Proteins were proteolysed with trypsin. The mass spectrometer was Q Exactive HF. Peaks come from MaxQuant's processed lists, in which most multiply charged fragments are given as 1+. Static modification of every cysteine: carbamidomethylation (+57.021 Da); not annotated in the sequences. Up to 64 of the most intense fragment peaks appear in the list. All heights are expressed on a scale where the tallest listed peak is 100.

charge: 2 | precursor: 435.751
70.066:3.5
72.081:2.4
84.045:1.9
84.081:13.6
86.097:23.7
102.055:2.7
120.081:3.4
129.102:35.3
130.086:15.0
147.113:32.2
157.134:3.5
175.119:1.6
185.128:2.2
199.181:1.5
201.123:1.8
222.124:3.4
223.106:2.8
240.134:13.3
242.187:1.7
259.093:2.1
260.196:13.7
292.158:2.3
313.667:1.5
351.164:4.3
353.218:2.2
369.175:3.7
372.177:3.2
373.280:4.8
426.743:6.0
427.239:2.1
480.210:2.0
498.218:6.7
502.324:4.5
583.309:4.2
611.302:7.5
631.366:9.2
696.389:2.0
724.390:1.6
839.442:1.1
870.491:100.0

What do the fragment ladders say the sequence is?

A precursor at m/z 435.751 with charge 2+ means a neutral mass of 869.487 Da.

With water plus a proton (19.018) as the starting point, the y ladder from the C-terminus reads:
y1 147.113: +128.095 = K
y2 260.196: +113.083 = L/I
y3 373.280: +113.084 = L/I
y4 502.324: +129.044 = E
y5 631.366: +129.042 = E
Taking the last y ion from MH+ leaves 239.13 = unidentified residues

b series, N-terminal residue first, counted from a proton (1.007):
b? 240.134: +239.127 = unidentified residues
b? 369.175: +129.041 = E
b? 498.218: +129.043 = E
b? 611.302: +113.084 = L/I
b? 724.390: +113.088 = L/I
What remains between the final b ion and the whole peptide (MH+, less water)? 128.09 = K

These steps get as far as {239.127}EELLK, leaving the gaps open. Read L as L or I.

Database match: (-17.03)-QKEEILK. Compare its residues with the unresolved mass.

239.127 = (-17.03)-QK (calculated 239.127)
Total: 869.486 Da calculated, 869.487 Da from the precursor.

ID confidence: near certain, 99%
Identified fragments: 84.05 a1; 84.08 Imm-K-NH3; 86.10 Imm-L/I; 102.06 Imm-E; 129.10 y1-H2O; 130.09 y1-NH3; 147.11 y1; 222.12 b2-H2O; 223.11 b2-NH3; 240.13 b2; 242.19 y2-H2O; 259.09 int(EE); 260.20 y2; 351.16 b3-H2O; 369.18 b3; 372.18 int(EEI); 373.28 y3; 426.74 p-H2O++; 427.24 p-NH3++; 480.21 b4-H2O; 498.22 b4; 502.32 y4; 583.31 a5; 611.30 b5; 631.37 y5; 696.39 a6; 724.39 b6; 870.49 p